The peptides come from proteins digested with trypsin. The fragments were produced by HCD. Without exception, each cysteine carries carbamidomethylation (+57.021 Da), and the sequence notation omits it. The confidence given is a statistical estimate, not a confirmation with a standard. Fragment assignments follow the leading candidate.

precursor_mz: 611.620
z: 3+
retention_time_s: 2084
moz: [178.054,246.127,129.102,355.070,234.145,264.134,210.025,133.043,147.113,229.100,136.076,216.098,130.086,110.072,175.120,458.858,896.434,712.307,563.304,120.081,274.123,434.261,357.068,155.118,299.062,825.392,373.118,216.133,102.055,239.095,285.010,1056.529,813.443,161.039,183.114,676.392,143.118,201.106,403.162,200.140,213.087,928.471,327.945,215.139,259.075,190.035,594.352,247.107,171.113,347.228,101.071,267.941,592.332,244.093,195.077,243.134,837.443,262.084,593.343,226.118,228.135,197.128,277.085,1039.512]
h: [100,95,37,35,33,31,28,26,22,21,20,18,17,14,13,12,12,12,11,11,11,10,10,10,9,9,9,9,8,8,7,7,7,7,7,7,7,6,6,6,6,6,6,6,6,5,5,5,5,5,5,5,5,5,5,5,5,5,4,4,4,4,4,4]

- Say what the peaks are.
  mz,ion
147.113,y(1) +K
234.145,y(2) +S
347.228,y(3) +I
434.261,y(4) +S
563.304,y(5) +E
676.392,y(6) +I
813.443,y(7) +H
928.471,y(8) +D
1056.529,y(9) +Q
274.123,b(2) +CL
403.162,b(3) +E
129.102,y(1)-H2O
130.086,y(1)-NH3
216.133,y(2)-H2O
1039.512,y(9)-NH3
133.043,a(1)
246.127,a(2)
101.071,imm Q
102.055,imm E
110.072,imm H

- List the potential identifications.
  CLEM[Oxidation]NLQDHIESISK [confident]

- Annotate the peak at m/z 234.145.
  Ion: y(2). m/z: 234.145. Corresponds to the last 2 residues (SK), charge 1+.